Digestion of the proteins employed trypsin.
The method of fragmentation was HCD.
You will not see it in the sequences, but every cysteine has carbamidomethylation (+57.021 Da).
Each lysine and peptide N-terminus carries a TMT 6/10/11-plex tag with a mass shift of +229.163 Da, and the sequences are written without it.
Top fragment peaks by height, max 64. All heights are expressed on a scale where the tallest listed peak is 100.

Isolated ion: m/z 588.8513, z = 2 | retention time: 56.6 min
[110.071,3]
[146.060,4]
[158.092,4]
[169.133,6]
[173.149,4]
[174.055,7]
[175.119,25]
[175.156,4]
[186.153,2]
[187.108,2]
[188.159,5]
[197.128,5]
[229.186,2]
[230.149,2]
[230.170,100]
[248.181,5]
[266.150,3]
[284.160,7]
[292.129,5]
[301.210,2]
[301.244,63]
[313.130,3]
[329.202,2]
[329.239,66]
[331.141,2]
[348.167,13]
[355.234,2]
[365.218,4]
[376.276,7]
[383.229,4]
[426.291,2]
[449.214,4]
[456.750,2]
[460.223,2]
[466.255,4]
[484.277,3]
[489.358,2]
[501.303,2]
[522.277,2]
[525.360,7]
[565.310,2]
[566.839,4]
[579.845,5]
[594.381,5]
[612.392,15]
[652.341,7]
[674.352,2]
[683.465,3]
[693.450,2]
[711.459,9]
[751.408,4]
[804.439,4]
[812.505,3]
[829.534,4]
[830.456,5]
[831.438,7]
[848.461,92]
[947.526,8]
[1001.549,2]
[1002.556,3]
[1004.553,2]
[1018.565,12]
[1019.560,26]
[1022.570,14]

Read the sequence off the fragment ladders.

The precursor's neutral mass is 1175.688 Da, given m/z 588.8513 and charge 2+.

Stepping through the y ions from the C-terminus, beginning from water plus a proton (19.018):
y1 175.119: +156.101 = R
y(n) 565.310: +390.191 = an unresolved gap
y(n) 652.341: +87.031 = S
y(n) 751.408: +99.067 = V
y(n) 848.461: +97.053 = P
Gap between the last y ion and the whole peptide (MH+): 328.23 = V with the terminal +229.16

Series: b; read from: N-terminus; start: a proton (1.007):
b1 329.239: +328.232 = V with the terminal +229.16
b2 426.291: +97.052 = P
b3 525.360: +99.069 = V
b4 612.392: +87.032 = S
b5 711.459: +99.067 = V
b6 812.505: +101.046 = T
Subtract the last b ion from the whole peptide (MH+, less water): 346.18 = an unresolved gap

Joining the ladders at b 812.505 and y 175.119: 190.08 = W(+3.99)

VPVSVTW[Trp->Kynurenin]R, calculated mass 1175.687 Da, is the peptide that was matched.

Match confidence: probable
Fragment ions: 230.170: cleaved tag, 848.461: y7, 329.239: b1, 301.244: a1, 175.119: y1, 612.392: b4, 348.167: y2-NH3, 711.459: b5, 831.438: y7-NH3, 652.341: y5, 284.160: int(PVS), 525.360: b3, 169.133: int(PV-CO), 579.845: p-H2O^2+, 197.128: int(PV), 292.129: int(TW[Trp->Kynurenin]), 830.456: y7-H2O, 594.381: b4-H2O, 158.092: y1-NH3, 449.214: y3-NH3, 383.229: int(PVSV), 751.408: y6, 812.505: b6, 266.150: int(PVS-H2O), 484.277: int(PVSVT), 683.465: a5, 565.310: y4, 187.108: int(VS), 426.291: b2, 674.352: int(PVSVTW[Trp->Kynurenin]), 693.450: b5-H2O